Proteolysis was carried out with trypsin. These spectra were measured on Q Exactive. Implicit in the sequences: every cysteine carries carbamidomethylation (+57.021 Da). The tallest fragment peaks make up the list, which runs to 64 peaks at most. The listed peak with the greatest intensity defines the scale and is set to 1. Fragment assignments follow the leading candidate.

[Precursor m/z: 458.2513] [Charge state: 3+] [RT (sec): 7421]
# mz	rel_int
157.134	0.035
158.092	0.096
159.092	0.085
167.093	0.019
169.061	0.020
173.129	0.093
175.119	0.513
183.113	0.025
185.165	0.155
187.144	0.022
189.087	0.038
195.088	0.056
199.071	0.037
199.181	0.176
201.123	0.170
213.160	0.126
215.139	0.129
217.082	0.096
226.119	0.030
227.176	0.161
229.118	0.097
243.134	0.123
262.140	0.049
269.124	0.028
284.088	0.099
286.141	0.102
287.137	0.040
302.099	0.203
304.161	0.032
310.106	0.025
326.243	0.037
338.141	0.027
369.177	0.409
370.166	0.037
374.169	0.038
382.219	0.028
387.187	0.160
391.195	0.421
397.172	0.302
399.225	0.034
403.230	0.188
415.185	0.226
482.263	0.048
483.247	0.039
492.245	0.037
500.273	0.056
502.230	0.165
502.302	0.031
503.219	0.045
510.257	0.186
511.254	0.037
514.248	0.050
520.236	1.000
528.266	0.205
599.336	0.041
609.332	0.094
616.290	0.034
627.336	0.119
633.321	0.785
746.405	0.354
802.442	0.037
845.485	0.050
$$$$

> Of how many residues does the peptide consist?
12 residues long.

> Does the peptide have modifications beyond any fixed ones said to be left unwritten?
None.

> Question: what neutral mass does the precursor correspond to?
It comes to 1371.732 Da, via (m/z − 1.00728) × 3.

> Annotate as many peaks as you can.
y1 = 175.119 | y2 = 304.161 | y3 = 391.195 | y4 = 520.236 | y5 = 633.321 | y6 = 746.405 | b3 = 302.099 | b4 = 415.185 | b5 = 528.266 | b6 = 627.336 | y1-17 = 158.092 | y2-17 = 287.137 | y3-17 = 374.169 | y4-18 = 502.230 | y5-17 = 616.290 | b2-18 = 169.061 | b3-18 = 284.088 | b4-18 = 397.172 | b5-18 = 510.257 | a4 = 387.187 | a5 = 500.273 | a6 = 599.336 | int. LV-28 = 185.165 | int. ES-28 = 189.087 | int. ES-18 = 199.071 | int. IL-28 = 199.181 | int. DI-28 = 201.123 | int. LV = 213.160 | int. IE-28 = 215.139 | int. ES = 217.082 | int. IL = 227.176 | int. DI = 229.118 | int. IE = 243.134 | int. GDI = 286.141 | int. ILV = 326.243 | int. GDIL = 399.225

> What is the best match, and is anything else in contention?
EGDILVLIESER (0.99)

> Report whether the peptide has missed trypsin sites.
No missed cleavages.

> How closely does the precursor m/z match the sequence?
The calculated m/z comes out at 458.2488, for an error of +5.5 ppm.

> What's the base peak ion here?
The identity of the m/z 520.236 peak is y4: the last 4 residues (ESER), charge 1+.

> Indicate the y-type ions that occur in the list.
y1, y2, y3, y4, y5 and y6.